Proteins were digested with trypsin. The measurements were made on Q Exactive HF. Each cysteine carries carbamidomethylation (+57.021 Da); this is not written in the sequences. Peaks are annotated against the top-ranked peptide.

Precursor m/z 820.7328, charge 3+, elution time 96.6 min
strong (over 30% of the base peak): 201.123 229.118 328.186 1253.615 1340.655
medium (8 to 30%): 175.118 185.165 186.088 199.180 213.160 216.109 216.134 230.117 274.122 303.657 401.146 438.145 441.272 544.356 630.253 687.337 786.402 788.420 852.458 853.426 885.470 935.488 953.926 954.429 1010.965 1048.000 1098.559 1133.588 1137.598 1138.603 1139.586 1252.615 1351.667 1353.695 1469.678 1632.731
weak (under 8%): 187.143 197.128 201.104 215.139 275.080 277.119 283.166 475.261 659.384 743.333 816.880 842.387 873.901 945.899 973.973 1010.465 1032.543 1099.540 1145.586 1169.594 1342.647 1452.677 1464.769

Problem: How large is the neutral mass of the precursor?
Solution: It is 2459.177 Da, since (m/z − 1.00728) × 3 gives that value.

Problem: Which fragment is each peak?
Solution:
y4+ 544.36
y5+ +D 659.38
y6+ +E 788.42
y7+ +F 935.49
y8+ +Y 1098.56
y9+ +A 1169.59
y11+ +GN 1340.66
y12+ +E 1469.68
y13++ +Y 816.88
y14++ +N 873.90
y15++ +C 953.93
y16++ +I 1010.47
b2+ +DL 229.12
b3+ +V 328.19
b4+ +I 441.27
y12-NH3+ 1452.68
a2+ 201.12
LV-CO internal 185.17
NA internal 186.09
LV internal 213.16
IC internal 274.12
CN internal 275.08
FE internal 277.12
CNY internal 438.15
y15++ 13C 954.43

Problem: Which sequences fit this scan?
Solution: DLVIICNYEGNAYFEDLRQK
Estimated confidence: very strong, 99%
Runners-up: none close

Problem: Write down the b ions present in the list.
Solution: b2, b3 and b4.

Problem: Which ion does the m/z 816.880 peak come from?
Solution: The ion observed at m/z 816.880 is y13++. It represents the last 13 residues (YEGNAYFEDLRQK), charge 2+.

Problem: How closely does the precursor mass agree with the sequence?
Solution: m/z (calc) = 820.7336; error = -1.0 ppm.